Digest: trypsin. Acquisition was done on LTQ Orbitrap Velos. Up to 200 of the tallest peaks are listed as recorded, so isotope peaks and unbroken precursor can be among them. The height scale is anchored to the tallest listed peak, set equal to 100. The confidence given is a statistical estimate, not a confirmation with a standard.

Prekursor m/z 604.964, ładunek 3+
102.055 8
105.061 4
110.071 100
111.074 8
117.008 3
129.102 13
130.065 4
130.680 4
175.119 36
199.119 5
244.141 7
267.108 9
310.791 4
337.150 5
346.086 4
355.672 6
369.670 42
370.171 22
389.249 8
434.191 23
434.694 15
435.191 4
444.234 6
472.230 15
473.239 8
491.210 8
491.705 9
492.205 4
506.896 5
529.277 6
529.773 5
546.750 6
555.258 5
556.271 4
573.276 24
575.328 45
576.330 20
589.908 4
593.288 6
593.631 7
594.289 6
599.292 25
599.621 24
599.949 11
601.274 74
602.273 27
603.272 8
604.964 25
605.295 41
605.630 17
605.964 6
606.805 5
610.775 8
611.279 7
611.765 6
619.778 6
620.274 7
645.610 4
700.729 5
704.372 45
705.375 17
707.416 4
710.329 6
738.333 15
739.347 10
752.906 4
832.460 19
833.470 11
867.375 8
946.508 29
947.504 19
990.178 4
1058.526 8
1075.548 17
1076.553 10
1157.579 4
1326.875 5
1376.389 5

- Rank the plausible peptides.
  1. RSPMEHENKEWTLR (prob. 0.99)

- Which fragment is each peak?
  110.071 [immonium H] | 601.274 [b5] | 704.372 [y5] | 575.328 [y4] | 369.670 [b6++] | 605.295 [precursor+++ M+1] | 175.119 [y1] | 946.508 [y7] | 602.273 [b5 M+1] | 599.292 [precursor-NH3+++] | 604.964 [precursor+++] | 573.276 [a5] | 599.621 [precursor-NH3+++ M+1] | 434.191 [b7++] | 370.171 [b6++ M+1] | 576.330 [y4 M+1] | 832.460 [y6] | 947.504 [y7 M+1] | 705.375 [y5 M+1] | 605.630 [precursor+++ M+2] | 1075.548 [y8] | 434.694 [b7++ M+1] | 472.230 [b4] | 738.333 [b6] | 833.470 [y6 M+1] | 1076.553 [y8 M+1] | 267.108 [EH internal] | 610.775 [b10-H2O++] | 389.249 [y3] | 603.272 [b5 M+2] | 102.055 [immonium E] | 111.074 [immonium H M+1] | 491.210 [b8++] | 1058.526 [y8-NH3] | 867.375 [b7] | 611.279 [b10-H2O++ M+1] | 244.141 [b2] | 620.274 [b10++ M+1] | 605.964 [precursor+++ M+3] | 546.750 [b9-NH3++] | 444.234 [a4] | 529.277 [y8-H2O++] | 619.778 [b10++] | 555.258 [b9++] | 606.805 [y9++]

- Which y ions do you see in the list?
  y1, y3, y4, y5, y6, y7, y8 and y9.

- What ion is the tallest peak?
  m/z 110.071 corresponds to immonium H, i.e. the immonium ion of histidine.